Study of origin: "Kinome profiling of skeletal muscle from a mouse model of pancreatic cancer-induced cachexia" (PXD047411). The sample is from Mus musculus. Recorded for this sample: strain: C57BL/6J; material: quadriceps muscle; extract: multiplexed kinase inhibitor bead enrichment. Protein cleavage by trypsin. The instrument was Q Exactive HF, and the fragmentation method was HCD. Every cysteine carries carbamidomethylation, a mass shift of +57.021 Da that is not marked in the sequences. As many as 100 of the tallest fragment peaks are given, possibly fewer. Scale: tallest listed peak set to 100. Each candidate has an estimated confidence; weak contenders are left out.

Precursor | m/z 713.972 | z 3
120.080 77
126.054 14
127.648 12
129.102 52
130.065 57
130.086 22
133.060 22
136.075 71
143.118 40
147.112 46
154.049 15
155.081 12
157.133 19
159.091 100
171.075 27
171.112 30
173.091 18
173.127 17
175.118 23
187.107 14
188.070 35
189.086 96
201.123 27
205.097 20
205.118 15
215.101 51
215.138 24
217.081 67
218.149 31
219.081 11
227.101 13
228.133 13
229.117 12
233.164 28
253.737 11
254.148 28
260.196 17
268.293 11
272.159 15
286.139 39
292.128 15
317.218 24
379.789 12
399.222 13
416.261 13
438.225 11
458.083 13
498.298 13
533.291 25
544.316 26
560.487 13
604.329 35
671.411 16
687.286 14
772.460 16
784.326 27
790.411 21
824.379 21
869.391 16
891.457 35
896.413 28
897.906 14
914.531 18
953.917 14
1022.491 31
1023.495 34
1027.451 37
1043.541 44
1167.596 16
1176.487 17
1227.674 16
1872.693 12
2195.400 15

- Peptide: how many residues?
  The peptide is 18 residues long.

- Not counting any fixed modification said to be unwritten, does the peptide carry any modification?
  Yes, the peptide bears oxidation on M4.

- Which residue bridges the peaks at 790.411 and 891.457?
  The distance between the peaks is 101.046, which fits the residue mass of threonine (T), 101.048.

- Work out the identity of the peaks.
  147.112 y1 +K; 218.149 y2 +A; 317.218 y3 +V; 533.291 y5 +TD; 604.329 y6 +A; 790.411 y7 +W; 891.457 y8 +T; 1022.491 y9 +M; 824.379 y14^2; 897.906 y15^2 +M(ox); 217.081 b2 +SE; 129.102 y1-H2O; 130.086 y1-NH3; 201.123 y2-NH3; 953.917 y16-NH3^2; 189.086 a2; 286.139 internal DVA; 159.091 imm. W; 1023.495 y9 iso1

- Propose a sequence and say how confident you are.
  1. SEEM(ox)DMEHIMTWATDVAK - 95%
2. SEEMDM(ox)EHIMTWATDVAK - 5%
The doubt is over which residue is modified.

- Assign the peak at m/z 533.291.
  For m/z 533.291, the assignment is y5: the last 5 residues (TDVAK), charge 1+.

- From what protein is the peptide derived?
  Mitogen-activated protein kinase kinase kinase 20 (Map3k20, Q9ESL4), residues 99 to 116.